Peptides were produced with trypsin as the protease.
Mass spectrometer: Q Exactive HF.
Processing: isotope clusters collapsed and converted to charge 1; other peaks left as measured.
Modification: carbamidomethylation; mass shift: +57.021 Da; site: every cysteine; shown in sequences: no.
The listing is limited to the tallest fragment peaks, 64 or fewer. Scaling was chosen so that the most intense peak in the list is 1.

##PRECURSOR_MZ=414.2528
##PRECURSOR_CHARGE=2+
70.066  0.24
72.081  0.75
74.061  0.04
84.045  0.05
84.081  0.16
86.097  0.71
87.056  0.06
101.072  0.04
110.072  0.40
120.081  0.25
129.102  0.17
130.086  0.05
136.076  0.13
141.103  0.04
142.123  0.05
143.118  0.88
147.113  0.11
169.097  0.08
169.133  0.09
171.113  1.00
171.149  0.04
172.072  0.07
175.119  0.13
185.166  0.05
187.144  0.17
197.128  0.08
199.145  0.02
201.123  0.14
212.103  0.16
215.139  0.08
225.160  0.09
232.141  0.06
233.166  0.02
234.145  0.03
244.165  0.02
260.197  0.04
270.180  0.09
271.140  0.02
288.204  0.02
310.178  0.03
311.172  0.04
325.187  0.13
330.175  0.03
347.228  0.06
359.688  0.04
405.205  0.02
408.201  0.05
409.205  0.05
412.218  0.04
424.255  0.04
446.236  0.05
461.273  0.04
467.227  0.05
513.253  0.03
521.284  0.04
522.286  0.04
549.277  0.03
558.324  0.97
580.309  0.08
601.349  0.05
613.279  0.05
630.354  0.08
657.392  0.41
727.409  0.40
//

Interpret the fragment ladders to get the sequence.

The precursor ion at m/z 414.2528 carries charge 2+, so its neutral mass is 826.491 Da.

y series, reading in from the C-terminus, initial value water plus a proton (19.018):
y1 147.113: +128.095 = K
y2 234.145: +87.032 = S
y3 347.228: +113.083 = L/I
y4 461.273: +114.045 = N
y5 558.324: +97.051 = P
y6 657.392: +99.068 = V
Between the last y ion and the whole peptide (MH+): 170.11 = a gap (could be A + V, or G + L/I, in either order)

Beginning at a proton (1.007), read the b ions from the N-terminus:
b2 171.113: +170.106 = a gap (could be A + V, or G + L/I, in either order)
b3 270.180: +99.067 = V

Partial sequence: (170.106 Da)VPNLSK. L stands for leucine or isoleucine, which have the same mass.

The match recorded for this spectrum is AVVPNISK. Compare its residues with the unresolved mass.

The gap of 170.106 is AV, calculated 170.106.
Total: 826.491 Da calculated, 826.491 Da from the precursor.

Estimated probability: 0.99
Identified fragments:
- 70.07: P immonium
- 72.08: V immonium
- 84.08: K-NH3 immonium
- 86.10: L/I immonium
- 87.06: N immonium
- 129.10: y1-H2O
- 130.09: y1-NH3
- 143.12: a2
- 147.11: y1
- 169.13: int(VP-CO)
- 171.11: b2
- 171.15: int(VV-CO)
- 197.13: int(VP)
- 199.15: int(VV)
- 201.12: int(IS)
- 212.10: int(PN)
- 234.15: y2
- 270.18: b3
- 311.17: int(VPN)
- 325.19: int(PNI)
- 347.23: y3
- 412.22: int(PNIS)
- 424.26: int(VPNI)
- 461.27: y4
- 558.32: y5
- 657.39: y6